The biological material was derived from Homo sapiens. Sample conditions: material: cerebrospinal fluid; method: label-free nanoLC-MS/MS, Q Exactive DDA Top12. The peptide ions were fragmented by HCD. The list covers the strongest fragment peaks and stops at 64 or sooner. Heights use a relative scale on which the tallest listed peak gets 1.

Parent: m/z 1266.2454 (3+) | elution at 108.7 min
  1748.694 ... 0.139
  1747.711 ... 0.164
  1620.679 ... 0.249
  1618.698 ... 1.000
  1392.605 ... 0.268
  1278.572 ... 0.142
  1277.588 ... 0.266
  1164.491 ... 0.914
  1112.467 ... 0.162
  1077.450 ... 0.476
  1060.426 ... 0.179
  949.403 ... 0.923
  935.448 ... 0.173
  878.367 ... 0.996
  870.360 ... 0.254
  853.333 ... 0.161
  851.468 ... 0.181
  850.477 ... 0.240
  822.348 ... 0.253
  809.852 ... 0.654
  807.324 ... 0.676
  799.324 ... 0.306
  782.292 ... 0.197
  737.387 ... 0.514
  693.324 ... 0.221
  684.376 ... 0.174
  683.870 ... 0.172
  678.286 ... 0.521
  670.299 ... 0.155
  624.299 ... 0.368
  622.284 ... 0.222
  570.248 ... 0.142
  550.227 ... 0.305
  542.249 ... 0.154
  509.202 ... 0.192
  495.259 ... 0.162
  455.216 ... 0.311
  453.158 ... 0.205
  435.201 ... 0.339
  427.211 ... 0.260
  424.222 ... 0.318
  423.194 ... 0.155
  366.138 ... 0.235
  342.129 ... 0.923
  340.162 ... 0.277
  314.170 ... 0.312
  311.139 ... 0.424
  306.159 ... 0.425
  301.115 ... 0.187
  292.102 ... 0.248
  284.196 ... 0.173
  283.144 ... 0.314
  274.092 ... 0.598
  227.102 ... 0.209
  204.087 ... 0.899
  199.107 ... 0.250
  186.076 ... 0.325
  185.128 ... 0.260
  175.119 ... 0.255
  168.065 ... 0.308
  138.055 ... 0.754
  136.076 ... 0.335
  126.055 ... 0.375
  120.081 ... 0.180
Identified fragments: y14 at 1618.70, y7 at 878.37, internal PED at 342.13, y8 at 949.40, y10 at 1164.49, y6 at 807.32, y14²⁺ at 809.85, y5 at 678.29, b6 at 737.39, y2 at 306.16, b2 at 311.14, b5 at 624.30, y3 at 435.20, Imm-Y at 136.08, b3 at 424.22, a2 at 283.14, internal LAE at 314.17, y4 at 550.23, internal PNQ at 340.16, y12 at 1392.61, y11 at 1277.59, internal LA at 185.13, y1 at 175.12, internal EP-CO at 199.11, b7 at 850.48, internal EP at 227.10, internal NDA at 301.12, Imm-F at 120.08, y9-NH3 at 1060.43, b4 at 495.26, internal PEDLSQ at 670.30, internal PNQTE at 570.25
Match: YFLAELLSEPNQTENDALEPEDLSQAAEQDEMR isolated at M+1 (0.90)
Elemental formula: C161H247N41O63S; Intensity explained: 60%; Backbone bonds with an ion: 18 of 32